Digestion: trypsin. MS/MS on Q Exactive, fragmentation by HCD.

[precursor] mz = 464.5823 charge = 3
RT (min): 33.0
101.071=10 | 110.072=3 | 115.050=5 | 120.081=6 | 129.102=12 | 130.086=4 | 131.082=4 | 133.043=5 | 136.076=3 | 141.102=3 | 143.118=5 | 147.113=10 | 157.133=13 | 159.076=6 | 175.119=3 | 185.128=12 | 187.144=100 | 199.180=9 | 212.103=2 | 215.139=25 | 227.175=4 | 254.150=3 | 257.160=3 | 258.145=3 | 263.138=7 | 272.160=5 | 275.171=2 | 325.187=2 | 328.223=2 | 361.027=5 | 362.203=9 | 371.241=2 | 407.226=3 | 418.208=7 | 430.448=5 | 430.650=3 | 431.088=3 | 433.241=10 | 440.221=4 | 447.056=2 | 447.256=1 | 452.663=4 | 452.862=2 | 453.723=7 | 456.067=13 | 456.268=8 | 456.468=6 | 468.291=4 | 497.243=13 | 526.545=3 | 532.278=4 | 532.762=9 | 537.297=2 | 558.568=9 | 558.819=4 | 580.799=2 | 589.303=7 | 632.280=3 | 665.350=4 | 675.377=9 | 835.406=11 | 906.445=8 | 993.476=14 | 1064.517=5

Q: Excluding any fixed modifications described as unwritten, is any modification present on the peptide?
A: Yes, the peptide has carbamidomethylation on C7 and a diglycine remnant of ubiquitin on K8.

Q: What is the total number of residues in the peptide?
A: The peptide has 12 residues.

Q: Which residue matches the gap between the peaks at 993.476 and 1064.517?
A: The interval measures 71.041 and matches alanine (A), residue mass 71.037.

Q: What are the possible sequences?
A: TLLASAC(cam)K(gg)ASQK - 0.99

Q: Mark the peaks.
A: y1 +K = 147.113, y2 +Q = 275.171, y3 +S = 362.203, y4 +A = 433.241, y5 +K(gg) = 675.377, y6 +C(cam) = 835.406, y6²⁺ = 418.208, y7 +A = 906.445, y7²⁺ = 453.723, y8 +S = 993.476, y8²⁺ = 497.243, y9 +A = 1064.517, y9²⁺ = 532.762, y10²⁺ +L = 589.303, b2 +TL = 215.139, b3 +L = 328.223, y1-H2O = 129.102, y1-NH3 = 130.086, y2-H2O = 257.160, y2-NH3 = 258.145, a2 = 187.144, internal AS-CO = 131.082, internal LA-CO = 157.133, internal AS = 159.076, internal LA = 185.128, internal LL-CO = 199.180, internal LL = 227.175, internal LAS-H2O = 254.150, internal LAS = 272.160, Q immonium = 101.071, C(cam) immonium = 133.043

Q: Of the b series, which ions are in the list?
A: b2 and b3.

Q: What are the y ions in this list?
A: y1, y2, y3, y4, y5, y6, y7, y8, y9 and y10.

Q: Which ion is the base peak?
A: m/z 187.144: a2, the first 2 residues (TL), charge 1+, minus CO.